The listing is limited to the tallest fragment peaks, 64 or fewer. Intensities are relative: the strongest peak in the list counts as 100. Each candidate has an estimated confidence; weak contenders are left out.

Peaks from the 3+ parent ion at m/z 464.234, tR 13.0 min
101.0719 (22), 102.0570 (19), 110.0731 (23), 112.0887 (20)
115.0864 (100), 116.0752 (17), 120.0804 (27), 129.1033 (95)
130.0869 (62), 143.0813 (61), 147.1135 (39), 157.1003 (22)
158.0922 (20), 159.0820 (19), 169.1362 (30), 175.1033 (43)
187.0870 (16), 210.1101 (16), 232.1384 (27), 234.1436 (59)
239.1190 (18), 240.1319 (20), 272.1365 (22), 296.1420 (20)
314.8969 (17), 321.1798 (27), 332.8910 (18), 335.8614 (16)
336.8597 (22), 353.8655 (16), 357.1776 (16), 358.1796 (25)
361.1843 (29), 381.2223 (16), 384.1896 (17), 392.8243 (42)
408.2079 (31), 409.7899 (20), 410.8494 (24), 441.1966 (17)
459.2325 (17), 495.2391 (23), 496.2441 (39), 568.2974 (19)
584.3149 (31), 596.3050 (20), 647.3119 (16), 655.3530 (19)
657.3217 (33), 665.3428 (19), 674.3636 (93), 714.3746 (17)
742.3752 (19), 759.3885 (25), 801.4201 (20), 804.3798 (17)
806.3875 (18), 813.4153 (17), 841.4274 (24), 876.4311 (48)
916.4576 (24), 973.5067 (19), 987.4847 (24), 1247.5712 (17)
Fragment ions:
- 147.11: y1
- 234.14: y2
- 321.18: y3
- 408.21: y4
- 143.08: b2
- 129.10: y1-H2O
- 130.09: y1-NH3
- 647.31: y6-H2O
- 804.38: y7-NH3
- 459.23: y8-NH3++
- 115.09: a2
- 357.18: int(DQL)
- 101.07: imm(Q)
Rank 1: AAADQLRQESSSK
Probability correct: 90%
Next best: none in contention
Modified residues: none
Molecular formula: C55H95N19O23
Protein: Predicted signal-transduction protein containing cAMP-binding and CBS domains (Cgl1288, Q8NQY4)
Residues: 139-151
Taxon: Corynebacterium glutamicum
Neutral mass: 1389.680 Da

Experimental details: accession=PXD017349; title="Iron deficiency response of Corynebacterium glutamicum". The sample was sourced from Corynebacterium glutamicum ATCC 13032. Experimental condition: strain: ATCC 13032; genotype: wild type; material: cells; medium: glucose minimal medium; time: late exponential phase; treatment: regular iron; dose: 36 µM iron. Cleaved with trypsin. Analysis was carried out on TripleTOF 6600.